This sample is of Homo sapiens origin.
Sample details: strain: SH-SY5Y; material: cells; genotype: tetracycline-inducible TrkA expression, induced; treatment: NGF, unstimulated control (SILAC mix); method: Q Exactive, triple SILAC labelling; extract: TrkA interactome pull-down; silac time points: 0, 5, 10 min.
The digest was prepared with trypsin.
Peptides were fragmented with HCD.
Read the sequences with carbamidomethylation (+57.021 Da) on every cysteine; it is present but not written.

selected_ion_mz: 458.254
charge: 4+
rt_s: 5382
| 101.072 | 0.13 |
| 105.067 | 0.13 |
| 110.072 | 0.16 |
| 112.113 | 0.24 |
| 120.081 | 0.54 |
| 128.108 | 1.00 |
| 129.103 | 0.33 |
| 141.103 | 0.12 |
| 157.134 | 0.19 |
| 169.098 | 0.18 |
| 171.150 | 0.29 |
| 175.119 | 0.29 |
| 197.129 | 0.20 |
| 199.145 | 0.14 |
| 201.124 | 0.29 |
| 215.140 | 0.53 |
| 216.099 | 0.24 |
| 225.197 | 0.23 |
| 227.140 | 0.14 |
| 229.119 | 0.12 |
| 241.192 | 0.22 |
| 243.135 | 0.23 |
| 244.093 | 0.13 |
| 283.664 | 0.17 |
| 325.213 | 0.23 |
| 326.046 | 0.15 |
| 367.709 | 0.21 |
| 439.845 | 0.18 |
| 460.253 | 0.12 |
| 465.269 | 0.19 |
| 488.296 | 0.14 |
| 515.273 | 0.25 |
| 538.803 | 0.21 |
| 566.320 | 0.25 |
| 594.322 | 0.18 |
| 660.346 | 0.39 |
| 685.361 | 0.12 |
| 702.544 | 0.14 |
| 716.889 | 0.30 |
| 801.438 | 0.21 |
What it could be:
* [+42.0106]-ILELDQFKGQQGQKR | almost certain, 99%
Modifications: acetylation on the N-terminus | Molecular formula: C80H132N24O25 | Theoretical neutral mass: 1828.9795 Da | Explained intensity: 40% | Source protein: X-ray repair cross-complementing protein 6 (XRCC6, P12956) | Residues: 116-130 | Measured neutral mass: 1828.987 Da
Ions assigned: 101.072 -> Q immonium; 120.081 -> F immonium; 128.108 -> a1; 175.119 -> y1; 241.192 -> a2; 465.269 -> y8++; 488.296 -> y4; 538.803 -> y9++; 594.322 -> y10-NH3++; 660.346 -> y11++; 716.889 -> y12++; 801.438 -> y7